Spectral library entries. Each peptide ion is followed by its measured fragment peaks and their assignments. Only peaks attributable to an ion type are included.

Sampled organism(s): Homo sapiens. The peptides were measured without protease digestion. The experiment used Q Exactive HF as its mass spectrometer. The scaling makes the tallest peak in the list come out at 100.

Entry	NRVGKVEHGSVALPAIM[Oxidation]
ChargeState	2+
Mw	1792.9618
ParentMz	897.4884
m/z           INTENSITY (%) Ion
166.053       14            y1
169.097       19            internal PA
271.151       4             b2
279.137       29            y2
282.181       20            internal ALP
383.229       10            y4-64
429.214       3             y4-18
447.226       100           y4
560.311       10            y5
582.319       6             b11^2+
608.827       4             b12-18^2+
617.835       25            b12^2+
665.372       6             b13-18^2+
674.377       56            b13^2+
722.910       11            b14^2+
749.916       5             b15-17^2+
758.427       44            b15^2+
814.967       23            b16^2+
920.504       7             b8
1163.616      8             b11
1234.664      15            b12
Confidence: very high

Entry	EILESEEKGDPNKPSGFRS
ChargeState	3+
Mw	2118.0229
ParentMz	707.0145
m/z           INTENSITY (%) Ion
212.101       13            internal PN
215.139       67            a2
225.125       7             b2-18
243.135       36            b2
325.667       9             y6^2+
338.209       9             b3-18
340.197       6             internal PNK
486.753       6             y9-17^2+
495.261       36            y9^2+
553.264       11            y5
626.303       11            y17^3+
645.340       10            y12^2+
650.325       100           y6
701.015       13            precursor-18^3+
709.861       7             y13^2+
774.366       9             y14^2+
817.888       33            y15^2+
873.417       7             y16-18^2+
873.888       11            y16-17^2+
882.421       28            y16^2+
938.953       33            y17^2+
989.516       38            y9
1112.517      16            b10-18
1130.528      18            b10
1161.570      7             y11
Confidence: very high

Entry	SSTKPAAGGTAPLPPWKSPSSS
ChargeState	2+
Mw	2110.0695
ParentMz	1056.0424
m/z           INTENSITY (%) Ion
212.140       20            internal TK-18
230.151       21            internal TK
258.110       7             b3-18
377.170       15            y4
464.198       17            y5
509.290       26            internal PPWK
572.315       4             b6
592.294       14            y6
596.322       7             internal PPWKS
643.343       8             b7
854.442       10            y18^2+
858.406       4             y8-17
858.963       4             b18-18^2+
867.969       17            b18^2+
875.419       12            y8
911.470       6             b11-18
918.470       8             y19^2+
929.474       13            b11
954.462       6             y9-18
959.994       4             b20^2+
972.480       100           y9
1121.615      10            b13-18
1139.604      48            b13
1182.603      20            y11
1253.642      6             y12
1468.720      16            y15
1647.900      9             b17
1689.832      4             y18-18
Confidence: very high